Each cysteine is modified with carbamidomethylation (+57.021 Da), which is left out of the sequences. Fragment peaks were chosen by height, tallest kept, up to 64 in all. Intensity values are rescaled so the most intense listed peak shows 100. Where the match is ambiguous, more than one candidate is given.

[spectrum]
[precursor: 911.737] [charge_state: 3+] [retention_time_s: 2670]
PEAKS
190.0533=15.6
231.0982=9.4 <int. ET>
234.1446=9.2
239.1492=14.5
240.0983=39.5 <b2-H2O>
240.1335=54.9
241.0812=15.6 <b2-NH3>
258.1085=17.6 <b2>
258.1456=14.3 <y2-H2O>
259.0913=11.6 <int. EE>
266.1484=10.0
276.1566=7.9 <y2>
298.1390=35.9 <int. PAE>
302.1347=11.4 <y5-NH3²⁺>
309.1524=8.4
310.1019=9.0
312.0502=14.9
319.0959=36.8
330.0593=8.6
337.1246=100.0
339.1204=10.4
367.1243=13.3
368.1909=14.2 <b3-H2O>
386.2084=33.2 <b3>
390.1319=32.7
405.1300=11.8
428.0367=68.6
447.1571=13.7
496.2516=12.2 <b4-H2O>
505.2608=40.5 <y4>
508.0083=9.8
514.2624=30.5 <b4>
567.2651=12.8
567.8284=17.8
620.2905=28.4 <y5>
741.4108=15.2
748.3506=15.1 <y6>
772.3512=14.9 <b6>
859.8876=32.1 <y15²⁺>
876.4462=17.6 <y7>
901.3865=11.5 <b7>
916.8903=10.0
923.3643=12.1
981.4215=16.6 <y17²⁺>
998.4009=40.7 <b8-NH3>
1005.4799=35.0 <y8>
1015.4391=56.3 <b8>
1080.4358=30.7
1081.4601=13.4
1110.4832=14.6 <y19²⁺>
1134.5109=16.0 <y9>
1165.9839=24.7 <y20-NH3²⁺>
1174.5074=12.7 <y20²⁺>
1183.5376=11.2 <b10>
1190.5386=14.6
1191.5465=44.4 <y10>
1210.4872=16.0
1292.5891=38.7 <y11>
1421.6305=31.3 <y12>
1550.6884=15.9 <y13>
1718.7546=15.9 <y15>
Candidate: (ac)-SQKQEEENPAEETGEEKQDTQEK, 99%
Modified residues: acetylation on the N-terminus
Intensity explained: 57%
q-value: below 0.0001
Observed mass: 2732.189 Da
Residues the ladder does not order: S1-Q2, P9-A10, T20-Q21, E22-K23

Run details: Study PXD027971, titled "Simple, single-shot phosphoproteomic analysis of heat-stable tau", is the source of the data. Organisms in this study: Macaca mulatta and Rattus norvegicus. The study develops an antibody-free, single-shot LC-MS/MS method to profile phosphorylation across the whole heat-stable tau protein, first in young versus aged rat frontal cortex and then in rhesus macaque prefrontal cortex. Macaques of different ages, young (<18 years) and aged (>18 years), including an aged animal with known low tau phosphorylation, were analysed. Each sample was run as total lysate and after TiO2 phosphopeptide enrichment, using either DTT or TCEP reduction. The sample: material: dorsolateral prefrontal cortex; time: 28.6 years of age; age group: aged; extract: heat-stable fraction, TiO2 phosphopeptide enrichment. The digest was prepared with trypsin. These spectra were measured on Q Exactive.